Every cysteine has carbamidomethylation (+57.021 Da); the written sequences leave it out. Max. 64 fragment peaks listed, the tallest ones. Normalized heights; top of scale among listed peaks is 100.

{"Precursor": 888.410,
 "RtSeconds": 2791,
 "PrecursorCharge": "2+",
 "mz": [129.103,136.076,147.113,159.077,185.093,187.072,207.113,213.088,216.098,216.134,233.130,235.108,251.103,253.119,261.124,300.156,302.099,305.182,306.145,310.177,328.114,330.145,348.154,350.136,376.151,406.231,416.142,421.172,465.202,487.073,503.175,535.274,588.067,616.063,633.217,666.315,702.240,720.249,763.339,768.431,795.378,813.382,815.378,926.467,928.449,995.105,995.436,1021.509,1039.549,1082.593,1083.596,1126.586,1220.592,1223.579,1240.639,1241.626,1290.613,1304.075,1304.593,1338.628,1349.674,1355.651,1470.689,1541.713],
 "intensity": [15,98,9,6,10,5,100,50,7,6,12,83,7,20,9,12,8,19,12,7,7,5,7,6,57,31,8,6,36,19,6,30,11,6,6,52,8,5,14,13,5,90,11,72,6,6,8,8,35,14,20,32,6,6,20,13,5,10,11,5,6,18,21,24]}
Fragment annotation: y1+ +K 147.11, y3+ +SA 305.18, y4+ +T 406.23, y5+ +E 535.27, y6+ +M 666.32, y7+ +F 813.38, y8+ +L 926.47, y9+ +L 1039.55, y10+ +S 1126.59, y12+ +DN 1355.65, y13+ +D 1470.69, y14+ +A 1541.71, b2+ +AY 235.11, b3+ +A 306.15, b4+ +D 421.17, y1-H2O+ 129.10, y7-H2O+ 795.38, y12-NH3+ 1338.63, b6-NH3+ 633.22, b7-NH3+ 720.25, a2+ 207.11, internal SA 159.08, internal AD 187.07, internal ADD 302.10, internal YAD 350.14, internal ADDN 416.14, imm. Y 136.08
Proposed sequence: AYADDNSLLFMETSAK (very high)
Modifications: none | Calculated monoisotopic mass: 1774.8084 Da | Share of listed intensity explained: 63% | Neutral mass: 1774.805 Da | Residues the ladder does not order: A1-Y2, D5-N6, S14-A15

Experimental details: Sample from Homo sapiens. Precursors were fragmented using HCD.